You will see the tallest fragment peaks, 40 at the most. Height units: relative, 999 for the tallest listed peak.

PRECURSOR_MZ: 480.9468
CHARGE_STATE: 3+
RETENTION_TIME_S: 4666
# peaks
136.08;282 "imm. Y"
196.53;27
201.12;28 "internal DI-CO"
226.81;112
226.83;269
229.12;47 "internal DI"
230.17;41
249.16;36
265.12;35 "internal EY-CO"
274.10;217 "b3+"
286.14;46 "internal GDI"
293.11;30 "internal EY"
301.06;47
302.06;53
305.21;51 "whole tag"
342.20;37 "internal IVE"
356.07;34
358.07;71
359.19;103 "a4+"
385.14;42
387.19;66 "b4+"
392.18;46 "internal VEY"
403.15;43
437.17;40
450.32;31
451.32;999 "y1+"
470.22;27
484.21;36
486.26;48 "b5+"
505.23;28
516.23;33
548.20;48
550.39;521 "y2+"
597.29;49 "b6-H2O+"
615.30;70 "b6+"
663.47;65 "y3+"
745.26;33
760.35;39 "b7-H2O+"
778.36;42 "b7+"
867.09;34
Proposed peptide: TGDIVEYLVK(+304.21)
Confidence: confident
Elemental formula: C60[13C]7H110N12[15N]2O20; Mass error: -0.7 ppm; Share of listed intensity explained: 72%; Backbone bonds with an ion: 7 of 9; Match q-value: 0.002; Neutral mass: 1439.819 Da

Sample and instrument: Proteins were cut into peptides with trypsin. Instrument: Orbitrap Fusion Lumos.